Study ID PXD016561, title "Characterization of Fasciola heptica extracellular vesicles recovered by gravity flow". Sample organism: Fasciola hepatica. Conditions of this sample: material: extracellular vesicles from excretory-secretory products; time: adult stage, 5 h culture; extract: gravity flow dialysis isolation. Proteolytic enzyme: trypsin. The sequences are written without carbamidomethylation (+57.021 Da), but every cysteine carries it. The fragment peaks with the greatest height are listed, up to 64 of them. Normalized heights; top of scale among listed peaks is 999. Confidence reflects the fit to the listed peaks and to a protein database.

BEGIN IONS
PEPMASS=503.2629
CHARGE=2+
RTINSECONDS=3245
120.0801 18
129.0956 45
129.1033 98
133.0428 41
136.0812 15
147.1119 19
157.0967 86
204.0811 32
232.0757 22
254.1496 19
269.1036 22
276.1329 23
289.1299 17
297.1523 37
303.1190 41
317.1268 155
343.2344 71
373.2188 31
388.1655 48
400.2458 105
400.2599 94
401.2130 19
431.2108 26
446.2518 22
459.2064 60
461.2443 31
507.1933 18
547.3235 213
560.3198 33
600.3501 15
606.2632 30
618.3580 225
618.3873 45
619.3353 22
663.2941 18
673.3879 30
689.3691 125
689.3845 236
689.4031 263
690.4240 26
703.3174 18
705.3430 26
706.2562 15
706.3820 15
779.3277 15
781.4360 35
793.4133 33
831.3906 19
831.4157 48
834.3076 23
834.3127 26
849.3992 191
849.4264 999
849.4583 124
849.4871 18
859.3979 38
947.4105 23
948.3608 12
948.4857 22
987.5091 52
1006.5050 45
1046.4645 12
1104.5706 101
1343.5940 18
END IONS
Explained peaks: {"147.1119": "y1 +K", "343.2344": "y3 +PV", "400.2599": "y4 +G", "547.3235": "y5 +F", "618.3580": "y6 +A", "689.4031": "y7 +A", "849.4264": "y8 +C", "948.4857": "y9 +V", "157.0967": "b2 +GV", "317.1268": "b3 +C", "388.1655": "b4 +A", "459.2064": "b5 +A", "606.2632": "b6 +F", "663.2941": "b7 +G", "859.3979": "b9 +PV", "129.1033": "a2", "289.1299": "a3", "831.4157": "a9", "204.0811": "int CA-CO", "232.0757": "int CA", "254.1496": "int GPV", "276.1329": "int AFG", "120.0801": "F immonium", "133.0428": "C(cam) immonium"}
Assignment: GVCAAFGPVK, probability 0.99
Monoisotopic mass: 1004.5113 Da | Precursor error: -0.1 ppm | Matched intensity: 60% | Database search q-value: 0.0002 | Protein match: Saposin B-type domain-containing protein (D915_011126, A0A4E0QUU1) | Organism: Fasciola hepatica | Residues the ladder does not order: P8-V9